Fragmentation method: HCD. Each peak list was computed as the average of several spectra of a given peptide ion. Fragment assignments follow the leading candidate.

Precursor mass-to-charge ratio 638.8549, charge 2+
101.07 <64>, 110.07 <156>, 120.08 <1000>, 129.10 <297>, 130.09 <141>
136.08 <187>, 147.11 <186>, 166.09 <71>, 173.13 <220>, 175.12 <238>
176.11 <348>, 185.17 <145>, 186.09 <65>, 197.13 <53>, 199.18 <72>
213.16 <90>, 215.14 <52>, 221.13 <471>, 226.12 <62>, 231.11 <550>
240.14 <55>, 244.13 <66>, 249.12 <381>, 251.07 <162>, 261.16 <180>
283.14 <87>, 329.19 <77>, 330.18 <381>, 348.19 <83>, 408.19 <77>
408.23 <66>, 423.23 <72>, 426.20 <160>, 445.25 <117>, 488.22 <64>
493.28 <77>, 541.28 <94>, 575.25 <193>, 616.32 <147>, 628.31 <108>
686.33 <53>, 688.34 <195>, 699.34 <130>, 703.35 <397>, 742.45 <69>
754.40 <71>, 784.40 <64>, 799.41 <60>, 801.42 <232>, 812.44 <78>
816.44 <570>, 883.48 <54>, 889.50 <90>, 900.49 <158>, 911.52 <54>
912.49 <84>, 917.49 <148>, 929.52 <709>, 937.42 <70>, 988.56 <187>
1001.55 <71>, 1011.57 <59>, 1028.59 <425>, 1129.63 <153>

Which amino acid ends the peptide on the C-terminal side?
K, that is, lysine.

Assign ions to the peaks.
283.14  y2+
616.32  y5+
703.35  y6+
816.44  y7+
929.52  y8+
1028.59  y9+
1129.63  y10+
249.12  b2+
348.19  b3+
686.33  y6-NH3+
799.41  y7-NH3+
911.52  y8-H2O+
912.49  y8-NH3+
1011.57  y9-NH3+
231.11  b2-H2O+
330.18  b3-H2O+
221.13  a2+
185.17  internal-VL-CO
213.16  internal-VL
110.07  H immonium
120.08  F immonium

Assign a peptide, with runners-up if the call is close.
FTVLISPHVNK, carrying a sodium ion in place of a proton (+21.982 Da) at an undetermined site (high, 99%)

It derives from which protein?
Small ribosomal subunit protein uS10 (rpsJ, P0A7R5), residues 49 to 59.

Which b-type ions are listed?
b2 and b3.

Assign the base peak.
m/z 120.08 = F immonium; the immonium ion of phenylalanine.